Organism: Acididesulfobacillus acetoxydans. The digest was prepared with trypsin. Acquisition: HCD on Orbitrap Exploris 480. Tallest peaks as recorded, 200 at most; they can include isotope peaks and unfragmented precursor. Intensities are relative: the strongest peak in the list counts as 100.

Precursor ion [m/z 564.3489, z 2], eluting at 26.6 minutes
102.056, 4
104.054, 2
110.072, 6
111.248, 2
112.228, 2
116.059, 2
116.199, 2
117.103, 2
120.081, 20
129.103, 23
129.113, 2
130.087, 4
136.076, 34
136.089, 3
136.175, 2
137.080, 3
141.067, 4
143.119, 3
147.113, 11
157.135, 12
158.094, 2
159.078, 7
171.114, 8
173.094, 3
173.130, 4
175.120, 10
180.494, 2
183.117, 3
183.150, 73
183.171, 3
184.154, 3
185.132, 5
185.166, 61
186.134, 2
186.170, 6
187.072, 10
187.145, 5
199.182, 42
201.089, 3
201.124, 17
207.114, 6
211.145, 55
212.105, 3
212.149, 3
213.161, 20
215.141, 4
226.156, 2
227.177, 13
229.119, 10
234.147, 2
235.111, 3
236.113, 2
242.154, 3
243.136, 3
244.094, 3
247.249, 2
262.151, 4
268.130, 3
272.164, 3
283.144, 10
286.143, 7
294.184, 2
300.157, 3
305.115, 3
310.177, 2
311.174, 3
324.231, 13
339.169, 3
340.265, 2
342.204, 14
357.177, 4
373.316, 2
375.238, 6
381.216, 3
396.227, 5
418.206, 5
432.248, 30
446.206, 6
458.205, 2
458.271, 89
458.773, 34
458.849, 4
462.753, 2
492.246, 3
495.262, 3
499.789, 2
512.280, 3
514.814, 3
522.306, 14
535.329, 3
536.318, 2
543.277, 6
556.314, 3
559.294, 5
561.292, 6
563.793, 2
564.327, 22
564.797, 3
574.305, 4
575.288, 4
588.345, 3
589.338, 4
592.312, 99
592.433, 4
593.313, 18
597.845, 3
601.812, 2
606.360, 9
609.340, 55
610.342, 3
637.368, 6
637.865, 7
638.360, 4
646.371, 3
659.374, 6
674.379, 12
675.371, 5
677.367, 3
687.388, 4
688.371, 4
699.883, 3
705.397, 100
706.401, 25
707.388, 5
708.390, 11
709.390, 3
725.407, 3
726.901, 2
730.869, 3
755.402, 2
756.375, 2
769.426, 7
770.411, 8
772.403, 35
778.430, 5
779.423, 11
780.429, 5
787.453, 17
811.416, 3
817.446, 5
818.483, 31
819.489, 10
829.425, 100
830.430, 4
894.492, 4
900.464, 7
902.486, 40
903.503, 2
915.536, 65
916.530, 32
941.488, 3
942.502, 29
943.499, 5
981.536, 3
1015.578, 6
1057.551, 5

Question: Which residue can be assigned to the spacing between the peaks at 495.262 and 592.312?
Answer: The step is 97.050; proline (P) has residue mass 97.053 and matches it.

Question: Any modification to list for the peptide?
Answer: Modifications to report: none.

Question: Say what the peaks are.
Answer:
y1 +K	147.11
y2 +Y	310.18
y3 +A	381.22
y4 +N	495.26
y5 +P	592.31
y6 +L	705.40
y7 +I	818.48
y8 +P	915.54
y8^2+	458.27
y9^2+ +L	514.81
b2 +VL	213.16
y1-H2O	129.10
y1-NH3	130.09
y5-NH3	575.29
y6-NH3	688.37
a2	185.17
internal PNA	283.14
internal LPI	324.23
internal LPNA	396.23
internal PNAY	446.21
internal PILPN	535.33
imm(Y)	136.08
imm(Y) M+1	137.08
a2 M+1	186.17
y8^2+ M+1	458.77
y5 M+1	593.31
y6 M+1	706.40
y7 M+1	819.49

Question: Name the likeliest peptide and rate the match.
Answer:
1) VLPILPNAYK: 99%
Apparently also in the isolation window: ADLGYSFISR (2+), giving y1 175.12, b2 187.07, y2 262.15, b3 300.16, b4 357.18, y3 375.24, y4 522.31, y5 609.34, y6 772.40, y7 829.43